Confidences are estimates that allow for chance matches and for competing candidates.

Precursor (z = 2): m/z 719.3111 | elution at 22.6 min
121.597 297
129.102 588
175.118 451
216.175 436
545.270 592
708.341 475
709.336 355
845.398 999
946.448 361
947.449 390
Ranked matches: {"GDDGFTHYQQNR": "90%"}
Mods: none | Elemental formula: C60H84N20O22 | Calculated monoisotopic mass: 1436.6069 Da | Intensity explained: 54% | Cleavages seen: 4 of 11 | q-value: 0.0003 | Source protein: Uncharacterized protein (A0A7M7TAN9) | Protein positions: 448-459 | Protein's organism: Nasonia vitripennis
Marked peaks:
175.118  y1
708.341  y5
845.398  y6
946.448  y7
947.449  y7 13C

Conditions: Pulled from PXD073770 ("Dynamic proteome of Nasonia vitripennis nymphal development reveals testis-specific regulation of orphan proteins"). The sample comes from Nasonia vitripennis. Proteins were subjected to digestion with trypsin. Run on Q Exactive HF.